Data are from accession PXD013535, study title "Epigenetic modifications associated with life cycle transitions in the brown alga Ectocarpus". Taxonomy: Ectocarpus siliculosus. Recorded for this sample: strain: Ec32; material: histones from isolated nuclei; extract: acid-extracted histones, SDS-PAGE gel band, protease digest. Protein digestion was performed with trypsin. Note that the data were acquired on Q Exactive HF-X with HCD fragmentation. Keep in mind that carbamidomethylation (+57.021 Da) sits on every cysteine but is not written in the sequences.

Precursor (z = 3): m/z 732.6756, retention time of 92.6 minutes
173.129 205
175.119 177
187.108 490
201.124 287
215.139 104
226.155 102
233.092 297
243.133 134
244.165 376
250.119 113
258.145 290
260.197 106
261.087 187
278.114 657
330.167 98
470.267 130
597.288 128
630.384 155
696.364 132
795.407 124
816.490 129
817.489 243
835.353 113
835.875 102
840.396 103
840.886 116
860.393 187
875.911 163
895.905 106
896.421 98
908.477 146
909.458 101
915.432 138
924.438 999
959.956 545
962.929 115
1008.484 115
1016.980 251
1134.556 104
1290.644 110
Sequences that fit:
#1 YNAPASYVFEGIGVYPWPK and a calcium ion in place of two protons (+37.947 Da), position not fixed by the fragments [possible, 40%]
#2 other [possible, 60%]
Neutral mass: 2195.005 Da
Annotated peaks: 244.165 y2; 840.396 y14++; 875.911 y15++; 924.438 y16++; 959.956 y17++; 1016.980 y18++; 278.114 b2; 226.155 y2-H2O; 915.432 y16-H2O++; 261.087 b2-NH3; 250.119 a2